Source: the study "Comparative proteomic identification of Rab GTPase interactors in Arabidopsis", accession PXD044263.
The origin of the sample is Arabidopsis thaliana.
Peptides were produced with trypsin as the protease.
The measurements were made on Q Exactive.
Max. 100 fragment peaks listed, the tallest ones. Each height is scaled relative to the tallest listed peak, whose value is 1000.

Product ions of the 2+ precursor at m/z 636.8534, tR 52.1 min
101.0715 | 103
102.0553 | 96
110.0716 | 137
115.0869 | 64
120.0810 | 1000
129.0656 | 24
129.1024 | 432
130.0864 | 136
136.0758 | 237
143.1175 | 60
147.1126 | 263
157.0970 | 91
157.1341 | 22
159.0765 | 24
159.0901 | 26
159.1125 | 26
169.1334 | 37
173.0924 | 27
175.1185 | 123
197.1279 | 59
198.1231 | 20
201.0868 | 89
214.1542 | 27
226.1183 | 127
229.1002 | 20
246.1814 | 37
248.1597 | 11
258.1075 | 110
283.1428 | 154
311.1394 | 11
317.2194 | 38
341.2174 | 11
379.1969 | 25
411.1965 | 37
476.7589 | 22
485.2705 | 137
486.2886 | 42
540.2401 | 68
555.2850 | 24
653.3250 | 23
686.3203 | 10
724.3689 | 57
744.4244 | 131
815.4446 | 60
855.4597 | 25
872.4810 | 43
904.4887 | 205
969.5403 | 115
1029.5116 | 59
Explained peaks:
  147.1126 y1 +K
  246.1814 y2 +V
  317.2194 y3 +A
  744.4244 y7
  872.4810 y8 +Q
  969.5403 y9 +P
  485.2705 y9^2
  157.0970 b2 +GV
  130.0864 y1-NH3
  855.4597 y8-NH3
  476.7589 y9-NH3^2
  129.1024 a2
  198.1231 internal PQ-CO
  226.1183 internal PQ
  258.1075 internal QE
  411.1965 internal PQGQ
  540.2401 internal PQGQE
  653.3250 internal PQGQEI
  101.0715 imm Q
  102.0553 imm E
  120.0810 imm F
Top hit: GVFPQGQEIAVK [high, 99%]
Modifications: none; Theoretical neutral mass: 1271.6874 Da; Matched intensity: 65%; Bonds covered: 7 of 11; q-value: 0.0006; Neutral mass: 1271.692 Da; Order taken from the database: G1-V2, G6-I9